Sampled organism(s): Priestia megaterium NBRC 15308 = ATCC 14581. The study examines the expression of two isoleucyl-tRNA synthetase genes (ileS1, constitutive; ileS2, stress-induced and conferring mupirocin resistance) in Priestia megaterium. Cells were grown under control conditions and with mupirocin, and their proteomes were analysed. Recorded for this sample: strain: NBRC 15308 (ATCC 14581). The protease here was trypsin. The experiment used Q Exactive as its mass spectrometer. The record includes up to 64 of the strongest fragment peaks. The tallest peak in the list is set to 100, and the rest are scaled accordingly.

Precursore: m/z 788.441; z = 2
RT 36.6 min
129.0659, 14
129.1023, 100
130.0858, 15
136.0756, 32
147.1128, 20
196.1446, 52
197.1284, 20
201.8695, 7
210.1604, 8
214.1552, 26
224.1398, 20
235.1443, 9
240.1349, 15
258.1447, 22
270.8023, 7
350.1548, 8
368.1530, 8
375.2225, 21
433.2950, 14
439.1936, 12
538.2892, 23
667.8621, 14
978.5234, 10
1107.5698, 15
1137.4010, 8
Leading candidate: QIKVEAGQAIYVEK - 90%
Mods: none; From protein: Large ribosomal subunit protein bL21 (rplU, A0A0B6AJ11); Measured neutral mass: 1574.867 Da; Stretches of unproven order: Q1-I2, K3-V4, A6-I10, V12-E13
Fragment annotation:
129.0659, 14 "int AG"
129.1023, 100 "y(1)-18"
130.0858, 15 "y(1)-17"
136.0756, 32 "Y immonium"
147.1128, 20 "y(1)"
196.1446, 52 "unassigned"
197.1284, 20 "unassigned"
201.8695, 7 "unassigned"
210.1604, 8 "unassigned"
214.1552, 26 "a(2)"
224.1398, 20 "b(2)-18"
235.1443, 9 "unassigned"
240.1349, 15 "unassigned"
258.1447, 22 "y(2)-18"
270.8023, 7 "unassigned"
350.1548, 8 "unassigned"
368.1530, 8 "unassigned"
375.2225, 21 "y(3)"
433.2950, 14 "unassigned"
439.1936, 12 "unassigned"
538.2892, 23 "y(4)"
667.8621, 14 "y(12)^2"
978.5234, 10 "y(9)"
1107.5698, 15 "y(10)"
1137.4010, 8 "unassigned"